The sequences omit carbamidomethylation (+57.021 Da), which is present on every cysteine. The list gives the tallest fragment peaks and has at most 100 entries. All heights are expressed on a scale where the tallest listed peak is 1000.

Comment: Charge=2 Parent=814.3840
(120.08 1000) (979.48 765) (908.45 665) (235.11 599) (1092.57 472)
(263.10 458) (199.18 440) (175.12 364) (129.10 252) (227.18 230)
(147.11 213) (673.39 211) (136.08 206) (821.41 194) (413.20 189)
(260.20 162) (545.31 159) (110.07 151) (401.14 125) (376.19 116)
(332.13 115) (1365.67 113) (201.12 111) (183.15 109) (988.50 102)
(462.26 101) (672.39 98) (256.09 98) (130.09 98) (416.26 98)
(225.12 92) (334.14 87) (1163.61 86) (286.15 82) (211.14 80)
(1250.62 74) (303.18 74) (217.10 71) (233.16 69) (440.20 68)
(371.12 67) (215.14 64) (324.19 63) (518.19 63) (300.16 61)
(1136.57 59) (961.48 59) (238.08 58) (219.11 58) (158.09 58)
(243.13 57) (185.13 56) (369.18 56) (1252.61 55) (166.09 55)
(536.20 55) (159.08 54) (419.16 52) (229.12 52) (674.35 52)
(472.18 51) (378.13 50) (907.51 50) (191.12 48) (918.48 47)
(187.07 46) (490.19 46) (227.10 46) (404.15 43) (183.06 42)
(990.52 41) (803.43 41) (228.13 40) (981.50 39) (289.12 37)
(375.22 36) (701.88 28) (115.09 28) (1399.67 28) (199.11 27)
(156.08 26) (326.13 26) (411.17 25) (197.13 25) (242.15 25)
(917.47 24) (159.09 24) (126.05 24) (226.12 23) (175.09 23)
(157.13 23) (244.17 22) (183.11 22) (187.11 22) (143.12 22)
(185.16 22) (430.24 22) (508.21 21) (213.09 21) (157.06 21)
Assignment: DFS[Formyl]SALASFEELQR
Confidence: 75%
Next best: DFSS[Formyl]ALASFEELQR, 15%
The fragments leave the site open.
Measured neutral mass: 1626.753 Da
Identified fragments, assuming the first:
Imm-F	120.08
int AL-CO	157.13
y1-NH3	158.09
int SA	159.08
y1	175.12
int AL	185.13
int EL-CO	215.14
int EL-H2O	225.12
a2	235.11
int LQ	242.15
int EL	243.13
b2	263.10
y2-NH3	286.15
y2	303.18
b3	378.13
y3	416.26
a5	508.21
b5-H2O	518.19
b5	536.20
y4	545.31
y5	674.35
y6	821.41
y7	908.45
y8-H2O	961.48
y8	979.48
y9	1092.57
y10	1163.61
y11	1250.62
y12	1365.67

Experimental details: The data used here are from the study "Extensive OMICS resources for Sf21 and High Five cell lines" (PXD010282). Organisms in this study: Spodoptera frugiperda and Trichoplusia ni. Conditions of this sample: strain: Sf21; material: cells; extract: tryptic peptides, high pH reversed-phase prefractionated; method: MaxQuant Andromeda peak list, HCD FTMS. The sample was digested using trypsin. The peak lists were processed by MaxQuant, which moves fragments of known charge to their 1+ m/z.